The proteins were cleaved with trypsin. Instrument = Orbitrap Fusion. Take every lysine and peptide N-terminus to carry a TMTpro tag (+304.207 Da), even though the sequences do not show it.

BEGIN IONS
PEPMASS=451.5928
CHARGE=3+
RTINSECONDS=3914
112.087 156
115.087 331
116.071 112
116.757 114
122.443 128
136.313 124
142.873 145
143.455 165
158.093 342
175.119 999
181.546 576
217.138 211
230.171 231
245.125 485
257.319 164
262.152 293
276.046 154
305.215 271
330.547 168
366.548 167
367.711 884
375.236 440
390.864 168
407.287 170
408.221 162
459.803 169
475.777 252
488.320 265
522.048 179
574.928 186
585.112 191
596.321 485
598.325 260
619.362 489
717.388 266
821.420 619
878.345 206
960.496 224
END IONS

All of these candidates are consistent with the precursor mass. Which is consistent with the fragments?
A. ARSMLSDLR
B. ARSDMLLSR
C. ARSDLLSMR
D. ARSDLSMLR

B, namely ARSDMLLSR.

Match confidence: firm
Fragment matches: 175.119 -> y1 | 262.152 -> y2 | 375.236 -> y3 | 488.320 -> y4 | 619.362 -> y5 | 821.420 -> y7 | 367.711 -> b4++ | 158.093 -> y1-NH3 | 245.125 -> y2-NH3 | 960.496 -> y8-NH3 | 717.388 -> b4-NH3 | 112.087 -> imm. R-NH3 | 305.215 -> tag ion